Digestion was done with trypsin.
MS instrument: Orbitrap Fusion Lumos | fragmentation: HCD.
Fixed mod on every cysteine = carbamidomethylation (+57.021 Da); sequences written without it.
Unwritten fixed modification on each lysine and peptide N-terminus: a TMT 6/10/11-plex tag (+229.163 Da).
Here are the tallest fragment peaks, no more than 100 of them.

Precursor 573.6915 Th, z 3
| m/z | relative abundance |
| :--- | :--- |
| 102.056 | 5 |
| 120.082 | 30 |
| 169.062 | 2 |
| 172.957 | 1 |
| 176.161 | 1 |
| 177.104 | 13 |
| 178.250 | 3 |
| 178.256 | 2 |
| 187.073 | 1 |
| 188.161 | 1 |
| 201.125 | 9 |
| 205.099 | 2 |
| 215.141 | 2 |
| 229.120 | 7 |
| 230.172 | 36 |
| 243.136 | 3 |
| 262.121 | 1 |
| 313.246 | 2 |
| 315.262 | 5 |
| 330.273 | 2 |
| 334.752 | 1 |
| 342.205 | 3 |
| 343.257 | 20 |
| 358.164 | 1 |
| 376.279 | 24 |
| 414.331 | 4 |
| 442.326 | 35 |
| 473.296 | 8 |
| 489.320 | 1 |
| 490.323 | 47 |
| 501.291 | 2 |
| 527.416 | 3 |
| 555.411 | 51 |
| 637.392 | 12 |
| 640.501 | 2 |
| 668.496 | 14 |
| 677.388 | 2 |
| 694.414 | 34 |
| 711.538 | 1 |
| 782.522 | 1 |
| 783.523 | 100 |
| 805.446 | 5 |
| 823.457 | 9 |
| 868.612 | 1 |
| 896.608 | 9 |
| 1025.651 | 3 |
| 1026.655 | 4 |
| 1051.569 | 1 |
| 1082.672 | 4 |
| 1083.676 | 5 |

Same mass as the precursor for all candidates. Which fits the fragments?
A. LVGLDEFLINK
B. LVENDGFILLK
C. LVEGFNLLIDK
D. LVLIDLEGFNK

The answer is LVLIDLEGFNK, option D.

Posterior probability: 99%
Fragment matches: [(783.523, "b5"), (555.411, "b3"), (490.323, "y2"), (230.172, "tag ion"), (442.326, "b2"), (694.414, "y4"), (120.082, "immonium F"), (376.279, "y1"), (343.257, "b1"), (668.496, "b4"), (177.104, "GF-CO internal"), (637.392, "y3"), (823.457, "y5"), (896.608, "b6"), (201.125, "ID-CO internal"), (473.296, "y2-NH3"), (229.120, "ID internal"), (315.262, "a1"), (102.056, "immonium E"), (1083.676, "b8 iso1"), (805.446, "y5-H2O"), (1082.672, "b8"), (1026.655, "b7 iso1"), (414.331, "a2"), (1025.651, "b7"), (243.136, "LE internal"), (527.416, "a3"), (342.205, "LID internal"), (205.099, "GF internal"), (677.388, "y4-NH3"), (640.501, "a4"), (215.141, "LE-CO internal"), (169.062, "EG-H2O internal"), (868.612, "a6"), (1051.569, "y7"), (358.164, "DLE internal"), (187.073, "EG internal"), (262.121, "FN internal")]